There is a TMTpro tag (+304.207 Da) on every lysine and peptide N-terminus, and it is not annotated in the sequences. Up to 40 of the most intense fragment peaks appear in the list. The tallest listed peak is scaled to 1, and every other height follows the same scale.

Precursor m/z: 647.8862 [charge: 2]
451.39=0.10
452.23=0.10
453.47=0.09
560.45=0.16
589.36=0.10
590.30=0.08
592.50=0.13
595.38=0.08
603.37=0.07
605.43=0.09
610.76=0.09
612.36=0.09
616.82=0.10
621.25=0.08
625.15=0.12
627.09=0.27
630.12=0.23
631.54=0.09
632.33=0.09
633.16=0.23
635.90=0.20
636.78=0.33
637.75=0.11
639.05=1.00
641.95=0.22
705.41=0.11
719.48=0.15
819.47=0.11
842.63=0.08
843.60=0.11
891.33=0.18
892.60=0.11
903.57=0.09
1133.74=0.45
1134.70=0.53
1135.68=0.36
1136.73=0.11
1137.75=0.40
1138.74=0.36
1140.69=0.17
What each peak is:
903.57	y8+
592.50	b3+
705.41	b4+
819.47	b5+
451.39	a2+
639.05	prec-H2O++
Proposed sequence: SSIINSLTR (0.95)
Mods: only the fixed ones | Elemental formula: C49[13C]7H100N14[15N]2O18 | Explained intensity: 20% | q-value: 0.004 | Species: Drosophila melanogaster | Precursor neutral mass: 1293.758 Da

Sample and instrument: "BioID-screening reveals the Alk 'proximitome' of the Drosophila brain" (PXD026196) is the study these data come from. Organism(s): Drosophila melanogaster. Experimental condition: material: larval brain; extract: streptavidin pull-down of biotinylated proteins. The enzyme used for digestion was trypsin. MS instrument: Orbitrap Fusion Lumos | fragmentation: CID. Expect fragment mass errors of up to 0.5 m/z.